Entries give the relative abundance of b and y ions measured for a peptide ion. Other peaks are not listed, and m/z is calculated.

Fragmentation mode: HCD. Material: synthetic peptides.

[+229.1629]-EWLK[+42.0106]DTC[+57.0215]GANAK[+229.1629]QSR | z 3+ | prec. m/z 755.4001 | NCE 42
(175.119,26%) y1
(262.151,10%) y2
(359.213,100%) b1
(390.210,9%) y3
(409.756,5%) y5^2+
(414.744,3%) b4^2+
(472.258,2%) b5^2+
(502.296,2%) y7^2+
(530.807,4%) y8^2+
(545.292,64%) b2
(610.822,5%) y9^2+
(658.376,42%) b3
(661.346,16%) y10^2+
(747.467,5%) y4
(803.912,5%) y12^2+
(818.505,5%) y5
(828.482,14%) b4
(932.547,6%) y6
(943.509,24%) b5
(1003.585,3%) y7
(1045.541,4%) b14^2+
(1060.606,6%) y8
(1204.587,3%) b7
(1220.637,3%) y9
(1321.684,5%) y10
(1436.711,6%) y11
(1606.817,3%) y12

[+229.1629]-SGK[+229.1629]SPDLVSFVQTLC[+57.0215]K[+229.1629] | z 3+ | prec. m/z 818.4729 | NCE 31
(268.657,2%) y2^2+
(317.202,2%) b1
(325.199,2%) y3^2+
(366.244,2%) b3^2+
(376.276,19%) y1
(409.760,5%) b4^2+
(439.752,3%) y5^2+
(489.286,2%) y6^2+
(515.800,100%) b6^2+
(536.306,47%) y2
(572.342,30%) b7^2+
(621.877,57%) b8^2+
(649.390,30%) y3
(665.393,44%) b9^2+
(731.482,1%) b3
(738.927,53%) b10^2+
(750.438,47%) y4
(788.461,72%) b11^2+
(852.490,48%) b12^2+
(878.497,53%) y5
(903.014,24%) b13^2+
(959.556,11%) b14^2+
(977.565,24%) y6
(1030.593,5%) b6
(1039.571,5%) b15^2+
(1040.597,1%) y14^2+
(1069.108,3%) y15^2+
(1124.634,12%) y7
(1143.677,4%) b7
(1211.666,24%) y8
(1242.746,7%) b8
(1310.734,5%) y9
(1329.778,3%) b9
(1423.818,15%) y10
(1476.846,4%) b10
(1575.915,4%) b11
(1635.898,1%) y12

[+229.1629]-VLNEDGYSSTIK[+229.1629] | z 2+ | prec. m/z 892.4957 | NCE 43
(329.239,100%) b1
(376.276,63%) y1
(442.323,37%) b2
(489.360,24%) y2
(556.366,25%) b3
(590.407,13%) y3
(677.440,13%) y4
(685.408,12%) b4
(764.472,13%) y5
(800.435,36%) b5
(857.457,17%) b6
(927.535,4%) y6
(984.556,14%) y7
(1020.520,7%) b7
(1099.583,3%) y8
(1107.552,5%) b8
(1194.584,3%) b9
(1228.626,2%) y9
(1342.669,1%) y10
(1455.753,1%) y11

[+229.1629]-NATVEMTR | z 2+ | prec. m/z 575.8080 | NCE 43
(175.119,100%) y1
(276.167,15%) y2
(344.213,43%) b1
(407.207,47%) y3
(415.250,35%) b2
(516.298,73%) b3
(536.250,9%) y4
(615.366,46%) b4
(635.318,8%) y5
(736.366,11%) y6
(744.409,72%) b5
(807.403,15%) y7
(875.449,10%) b6

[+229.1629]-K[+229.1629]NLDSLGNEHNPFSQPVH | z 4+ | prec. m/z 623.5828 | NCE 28
(156.077,59%) y1
(255.145,2%) y2
(352.198,18%) y3
(406.208,6%) y7^2+
(463.230,5%) y8^2+
(465.295,11%) b4^2+
(480.257,1%) y4
(508.811,3%) b5^2+
(522.960,40%) b10^3+
(531.759,3%) y9^2+
(560.974,100%) b11^3+
(565.353,5%) b6^2+
(567.289,6%) y5
(593.325,5%) b12^3+
(593.863,6%) b7^2+
(642.348,10%) b13^3+
(650.885,16%) b8^2+
(671.358,9%) b14^3+
(714.044,17%) b15^3+
(715.406,53%) b9^2+
(746.395,5%) b16^3+
(779.418,11%) b17^3+
(781.871,1%) y14^2+
(783.936,11%) b10^2+
(811.410,40%) y7
(840.957,13%) b11^2+
(925.453,6%) y8
(963.018,2%) b13^2+
(1006.534,1%) b14^2+
(1062.512,2%) y9
(1070.563,2%) b15^2+

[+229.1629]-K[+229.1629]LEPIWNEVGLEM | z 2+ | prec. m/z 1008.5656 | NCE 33
(150.058,1%) y1
(279.101,5%) y2
(392.185,1%) y3
(548.275,2%) y5
(587.428,10%) b1
(613.389,22%) b6^2+
(670.411,37%) b7^2+
(700.512,5%) b2
(734.932,100%) b8^2+
(784.466,30%) b9^2+
(812.977,58%) b10^2+
(829.555,30%) b3
(869.519,7%) b11^2+
(934.040,6%) b12^2+
(1039.692,18%) b5
(1225.771,6%) b6
(1339.814,5%) b7
(1468.856,5%) b8
(1567.925,1%) b9
(1624.946,1%) b10